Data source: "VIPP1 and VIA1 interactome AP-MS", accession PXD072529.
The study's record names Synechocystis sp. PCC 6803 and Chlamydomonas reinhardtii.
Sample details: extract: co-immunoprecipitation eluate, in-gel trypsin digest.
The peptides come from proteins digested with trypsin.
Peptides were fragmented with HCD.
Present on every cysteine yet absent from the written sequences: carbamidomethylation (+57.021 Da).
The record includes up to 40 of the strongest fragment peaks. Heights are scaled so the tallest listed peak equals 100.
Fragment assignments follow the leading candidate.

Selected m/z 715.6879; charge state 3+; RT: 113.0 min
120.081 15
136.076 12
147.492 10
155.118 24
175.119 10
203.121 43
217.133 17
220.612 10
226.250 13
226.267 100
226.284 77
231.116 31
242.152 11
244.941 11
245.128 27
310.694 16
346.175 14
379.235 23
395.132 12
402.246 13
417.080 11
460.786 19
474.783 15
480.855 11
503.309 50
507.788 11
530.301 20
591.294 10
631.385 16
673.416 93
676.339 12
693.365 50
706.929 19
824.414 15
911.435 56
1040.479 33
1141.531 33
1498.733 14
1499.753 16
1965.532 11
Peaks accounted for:
ion	m/z
immonium F	120.081
immonium Y	136.076
y1	175.119
a2	203.121
b2	231.116
internal PFT	346.175
y3	402.246
y4	530.301
y5-17	676.339
y5	693.365
y6	824.414
y7	911.435
y8	1040.479
y9	1141.531
y12	1498.733
Leading candidate: VMAPFTPFLTESMYQNLR (near certain)
Modifications: none
Precursor mass error: -0.7 ppm
Share of listed intensity explained: 37%
Protein: isoleucine--tRNA ligase (CHLRE_16g651750v5, A8J9F3)
Precursor neutral mass: 2144.042 Da